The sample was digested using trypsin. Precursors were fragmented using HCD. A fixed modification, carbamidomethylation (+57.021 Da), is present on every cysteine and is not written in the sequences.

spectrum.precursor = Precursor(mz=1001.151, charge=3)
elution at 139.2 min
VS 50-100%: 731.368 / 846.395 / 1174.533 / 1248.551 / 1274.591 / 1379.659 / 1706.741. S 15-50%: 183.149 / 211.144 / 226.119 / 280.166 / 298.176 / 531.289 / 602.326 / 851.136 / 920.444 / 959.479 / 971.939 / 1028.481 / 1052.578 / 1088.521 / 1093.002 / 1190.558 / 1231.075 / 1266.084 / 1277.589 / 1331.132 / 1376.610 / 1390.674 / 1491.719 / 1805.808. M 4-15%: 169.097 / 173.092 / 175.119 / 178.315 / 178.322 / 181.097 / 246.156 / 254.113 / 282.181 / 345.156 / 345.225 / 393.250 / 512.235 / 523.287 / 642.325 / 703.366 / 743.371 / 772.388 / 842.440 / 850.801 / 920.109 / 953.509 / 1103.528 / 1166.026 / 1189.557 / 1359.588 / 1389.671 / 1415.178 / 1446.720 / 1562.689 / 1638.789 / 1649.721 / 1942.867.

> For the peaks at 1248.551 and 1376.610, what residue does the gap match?
The spacing of 128.059 matches glutamine (Q), whose residue mass is 128.059.

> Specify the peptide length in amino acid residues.
27 residues.

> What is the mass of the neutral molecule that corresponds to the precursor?
3000.431 Da [(m/z − 1.00728) × 3].

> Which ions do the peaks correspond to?
y(1) +R 175.119 | y(2) +A 246.156 | y(3) +V 345.225 | y(5) +GE 531.289 | y(6) +A 602.326 | y(7) +E 731.368 | y(8) +D 846.395 | y(9) +L 959.479 | y(10) +E 1088.521 | y(11) +C 1248.551 | y(12) +Q 1376.610 | y(13) +W 1562.689 | y(14) +S 1649.721 | y(15) +G 1706.741 | y(16) +V 1805.808 | y(17) +H 1942.867 | y(17)²⁺ 971.939 | y(18)²⁺ +L 1028.481 | y(19)²⁺ +E 1093.002 | y(20)²⁺ +Y 1174.533 | y(21)²⁺ +I 1231.075 | y(22)²⁺ +S 1274.591 | y(23)²⁺ +L 1331.132 | y(24)²⁺ +P 1379.659 | y(24)³⁺ 920.109 | y(25)²⁺ +A 1415.178 | b(2) +AT 173.092 | y(12)-NH3 1359.588 | y(20)-NH3²⁺ 1166.026 | y(22)-NH3²⁺ 1266.084 | b(3)-H2O 226.119 | b(6)-H2O 523.287 | internal-AP 169.097 | internal-PL-CO 183.149 | internal-PL 211.144 | internal-PLS-H2O 280.166 | internal-APL 282.181 | internal-PLS 298.176 | internal-PLSIYE 703.366 | y(24)³⁺ isotope 920.444

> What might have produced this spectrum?
#1 ATAPLSIYELHVGSWQCELDEAGEVAR: 99%
Apparently also in the isolation window: FSQFTLSSCGLFLDYSK, 2+, precursor 1000.48. Ions: y(4) 512.235 | y(6) 772.388 | y(10) 1189.557 | y(12) 1389.671